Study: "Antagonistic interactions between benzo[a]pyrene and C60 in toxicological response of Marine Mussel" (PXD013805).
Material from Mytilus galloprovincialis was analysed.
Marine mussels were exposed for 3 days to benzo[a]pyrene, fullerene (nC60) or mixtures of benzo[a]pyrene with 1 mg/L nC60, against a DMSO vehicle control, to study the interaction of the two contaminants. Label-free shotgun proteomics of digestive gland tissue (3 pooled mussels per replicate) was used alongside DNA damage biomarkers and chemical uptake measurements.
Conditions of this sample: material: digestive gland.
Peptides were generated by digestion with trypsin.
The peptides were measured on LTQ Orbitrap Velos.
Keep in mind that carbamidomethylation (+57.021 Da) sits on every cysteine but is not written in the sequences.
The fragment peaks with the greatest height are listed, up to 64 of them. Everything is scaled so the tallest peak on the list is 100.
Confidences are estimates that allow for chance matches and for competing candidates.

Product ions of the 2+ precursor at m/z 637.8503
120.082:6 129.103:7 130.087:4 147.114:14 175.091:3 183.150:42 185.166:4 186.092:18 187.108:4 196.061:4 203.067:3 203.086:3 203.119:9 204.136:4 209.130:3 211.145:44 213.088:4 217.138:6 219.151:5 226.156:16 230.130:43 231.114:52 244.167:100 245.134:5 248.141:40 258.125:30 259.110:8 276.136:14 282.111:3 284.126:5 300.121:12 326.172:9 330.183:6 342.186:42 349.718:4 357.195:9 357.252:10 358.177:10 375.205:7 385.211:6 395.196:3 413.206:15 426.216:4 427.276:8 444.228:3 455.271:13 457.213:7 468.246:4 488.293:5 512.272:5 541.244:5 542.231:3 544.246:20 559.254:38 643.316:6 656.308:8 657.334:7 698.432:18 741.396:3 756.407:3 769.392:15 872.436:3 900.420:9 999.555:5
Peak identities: y1 (147.114); y2 (244.167); y3 (357.252); y4 (488.293); y6 (698.432); y6²⁺ (349.718); y9 (999.555); b2 (276.136); b3 (375.205); y1-H2O (129.103); y1-NH3 (130.087); y2-H2O (226.156); b2-H2O (258.125); b2-NH3 (259.110); b3-H2O (357.195); b3-NH3 (358.177); b4-H2O (444.228); b5-H2O (559.254); b6-H2O (656.308); b7-H2O (769.392); a2 (248.141); internal PI-CO (183.150); internal VS (187.108); internal SD (203.067); internal PI (211.145); internal DP (213.088); internal IM-CO (217.138); internal IM (245.134); internal SDP-H2O (282.111); internal SDP (300.121); internal DPI (326.172); internal PIM (342.186); internal SDPI (413.206); internal PIMI (455.271); internal DPIM (457.213); F immonium (120.082)
ID: QFVSDPIMIPK (99%)
Intensity explained: 70%; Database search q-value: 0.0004; From protein: Acyl-coenzyme A oxidase (MGAL_10B014494, A0A8B6F498); Position in protein: 81-91; Protein's organism: Mytilus galloprovincialis; Observed mass: 1273.686 Da